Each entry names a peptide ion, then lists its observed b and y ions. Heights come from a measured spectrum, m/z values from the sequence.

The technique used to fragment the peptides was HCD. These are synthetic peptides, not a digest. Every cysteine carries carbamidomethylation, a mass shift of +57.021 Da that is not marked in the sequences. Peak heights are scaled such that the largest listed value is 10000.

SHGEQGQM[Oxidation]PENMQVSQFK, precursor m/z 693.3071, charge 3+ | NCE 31
<peaks>
(147.113,1122) [y1]
(225.098,3674) [b2]
(282.120,612) [b3]
(294.181,2551) [y2]
(298.625,919) [b6^2+]
(362.654,2041) [b7^2+]
(411.162,1531) [b4]
(422.240,714) [y3]
(434.223,204) [y7^2+]
(436.172,4185) [b8^2+]
(509.272,5000) [y4]
(539.221,2654) [b5]
(549.219,510) [b10^2+]
(596.242,2142) [b6]
(604.292,4695) [y10^2+]
(606.241,714) [b11^2+]
(608.340,3264) [y5]
(671.761,1021) [b12^2+]
(677.810,919) [y11^2+]
(724.301,10000) [b7]
(735.790,204) [b13^2+]
(736.399,2959) [y6]
(785.325,102) [b14^2+]
(867.439,3062) [y7]
(871.336,7451) [b8]
(981.482,6431) [y8]
(1097.432,408) [b10]
(1110.525,1327) [y9]
(1207.578,8062) [y10]
(1211.475,408) [b11]
(1342.515,306) [b12]
(1354.613,306) [y11]
</peaks>

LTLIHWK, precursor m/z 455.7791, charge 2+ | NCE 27
<peaks>
(147.113,500) [y1]
(215.139,4299) [b2]
(292.171,100) [y4^2+]
(328.223,400) [b3]
(333.192,2700) [y2]
(348.713,1700) [y5^2+]
(399.237,2500) [y6^2+]
(441.307,100) [b4]
(470.251,4099) [y3]
(578.366,500) [b5]
(583.335,3999) [y4]
(696.419,10000) [y5]
(764.445,200) [b6]
(797.467,6699) [y6]
</peaks>

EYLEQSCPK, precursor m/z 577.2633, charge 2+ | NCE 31
<peaks>
(147.113,500) [y1]
(244.166,4900) [y2]
(293.113,3701) [b2]
(310.147,100) [y5^2+]
(404.196,2200) [y3]
(406.197,500) [b3]
(431.210,500) [y7^2+]
(491.228,5400) [y4]
(512.742,100) [y8^2+]
(535.240,200) [b4]
(619.287,6602) [y5]
(748.329,10000) [y6]
(861.413,6602) [y7]
(1024.477,200) [y8]
</peaks>

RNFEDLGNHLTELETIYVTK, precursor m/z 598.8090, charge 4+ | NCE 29
<peaks>
(147.113,1400) [y1]
(248.160,2900) [y2]
(312.192,300) [y5^2+]
(347.229,1899) [y3]
(362.716,500) [y6^2+]
(418.220,600) [b3]
(510.292,6299) [y4]
(542.252,3000) [b9^2+]
(547.262,600) [b4]
(590.620,300) [b15^3+]
(598.824,5498) [y10^2+]
(623.376,2500) [y5]
(649.318,2200) [b11^2+]
(662.289,3101) [b5]
(713.839,10000) [b12^2+]
(724.424,5098) [y6]
(770.381,4700) [b13^2+]
(775.373,700) [b6]
(834.902,3101) [b14^2+]
(853.467,1700) [y7]
(885.426,1300) [b15^2+]
(946.438,1200) [b8]
(1083.497,300) [b9]
(1196.581,400) [b10]
</peaks>

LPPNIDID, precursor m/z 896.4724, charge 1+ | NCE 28
<peaks>
(211.144,2200) [b2]
(308.197,400) [b3]
(422.240,2600) [b4]
(535.324,5400) [b5]
(650.351,3701) [b6]
(686.336,4099) [y6]
(763.435,6099) [b7]
(783.388,10000) [y7]
</peaks>

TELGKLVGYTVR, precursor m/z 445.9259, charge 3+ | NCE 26
<peaks>
(175.119,500) [y1]
(231.098,5698) [b2]
(269.653,300) [y4^2+]
(274.187,300) [y2]
(344.182,300) [b3]
(375.235,1801) [y3]
(468.287,1500) [y8^2+]
(496.798,3301) [y9^2+]
(529.298,300) [b5]
(538.298,1300) [y4]
(553.340,10000) [y10^2+]
(595.320,8901) [y5]
(617.861,2200) [y11^2+]
(642.382,900) [b6]
(694.388,5200) [y6]
(798.472,200) [b8]
(807.472,4099) [y7]
(935.567,100) [y8]
(992.589,400) [y9]
</peaks>

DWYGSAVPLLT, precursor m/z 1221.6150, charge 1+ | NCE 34
<peaks>
(233.150,2800) [y2]
(302.114,6099) [b2]
(346.234,400) [y3]
(443.286,10000) [y4]
(465.177,1801) [b3]
(522.198,2200) [b4]
(542.355,1200) [y5]
(609.230,900) [b5]
(680.267,3799) [b6]
(779.336,1700) [b7]
</peaks>

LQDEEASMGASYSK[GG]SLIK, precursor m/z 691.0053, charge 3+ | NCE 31
<peaks>
(147.113,4500) [y1]
(242.150,8701) [b2]
(260.197,1801) [y2]
(357.177,2700) [b3]
(373.281,700) [y3]
(460.313,3501) [y4]
(476.777,1200) [y7^2+]
(520.293,1700) [y8^2+]
(555.811,1200) [y9^2+]
(584.322,1300) [y10^2+]
(615.262,700) [b5]
(649.842,900) [y11^2+]
(686.299,700) [b6]
(693.358,1500) [y12^2+]
(702.451,2600) [y5]
(728.877,900) [y13^2+]
(773.331,1600) [b7]
(789.483,10000) [y6]
(793.398,1400) [y14^2+]
(952.546,5400) [y7]
(1039.578,9102) [y8]
(1110.615,2600) [y9]
(1167.637,8599) [y10]
(1298.677,1801) [y11]
(1385.709,2500) [y12]
</peaks>

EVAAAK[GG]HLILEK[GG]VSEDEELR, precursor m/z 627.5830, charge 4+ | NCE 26
<peaks>
(175.119,500) [y1]
(229.118,1801) [b2]
(288.203,1000) [y2]
(300.155,400) [b3]
(331.161,100) [y5^2+]
(417.246,700) [y3]
(439.199,500) [y7^2+]
(488.733,300) [y8^2+]
(524.301,200) [b9^2+]
(546.288,1100) [y4]
(608.655,500) [y14^3+]
(609.802,1200) [y9^2+]
(616.339,200) [b15^3+]
(645.364,500) [b11^2+]
(661.315,3000) [y5]
(674.323,900) [y10^2+]
(689.367,1200) [y15^3+]
(713.046,3601) [y16^3+]
(730.865,2800) [y11^2+]
(736.725,3401) [y17^3+]
(760.405,10000) [y18^3+]
(766.433,200) [b12^2+]
(787.407,1100) [y12^2+]
(790.358,2000) [y6]
(793.427,700) [y19^3+]
(843.949,400) [y13^2+]
(877.390,7002) [y7]
(912.479,500) [y14^2+]
(976.458,1801) [y8]
(1218.596,200) [y9]
</peaks>

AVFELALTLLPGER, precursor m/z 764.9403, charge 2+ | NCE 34
<peaks>
(171.113,2900) [b2]
(175.119,200) [y1]
(318.181,3101) [b3]
(447.224,3301) [b4]
(458.236,2300) [y4]
(571.320,700) [y5]
(631.345,3301) [b6]
(684.404,800) [y6]
(744.429,1899) [b7]
(785.452,10000) [y7]
(898.536,7900) [y8]
(969.573,8701) [y9]
(1082.657,3501) [y10]
(1211.699,1801) [y11]
(1358.768,1200) [y12]
</peaks>

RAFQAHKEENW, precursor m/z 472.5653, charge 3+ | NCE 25
<peaks>
(205.097,3201) [y1]
(252.140,300) [b4^2+]
(319.140,300) [y2]
(356.188,600) [b6^2+]
(375.214,300) [b3]
(420.235,800) [b7^2+]
(421.693,300) [y6^2+]
(484.757,1000) [b8^2+]
(503.272,700) [b4]
(549.278,3401) [b9^2+]
(574.310,1000) [b5]
(606.299,10000) [b10^2+]
(705.320,500) [y5]
(711.369,800) [b6]
(839.464,200) [b7]
(842.379,400) [y6]
(913.416,100) [y7]
</peaks>

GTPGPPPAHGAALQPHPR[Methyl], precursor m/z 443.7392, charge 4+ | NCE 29
<peaks>
(159.076,1100) [b2]
(189.135,400) [y1]
(260.653,2500) [y4^2+]
(286.187,2700) [y2]
(366.537,1300) [y10^3+]
(381.224,500) [y6^2+]
(416.743,100) [y7^2+]
(422.567,700) [y12^3+]
(423.246,900) [y3]
(452.262,100) [y8^2+]
(454.918,2900) [y13^3+]
(480.772,1100) [y9^2+]
(487.269,2900) [y14^3+]
(506.276,1700) [y15^3+]
(520.299,10000) [y4]
(538.627,600) [y16^3+]
(549.302,1200) [y10^2+]
(584.820,300) [y11^2+]
(633.347,2200) [y12^2+]
(648.358,1300) [y5]
(681.873,6802) [y13^2+]
(730.399,500) [y14^2+]
(758.910,1000) [y15^2+]
(761.442,500) [y6]
(832.479,400) [y7]
(903.516,200) [y8]
(960.537,500) [y9]
</peaks>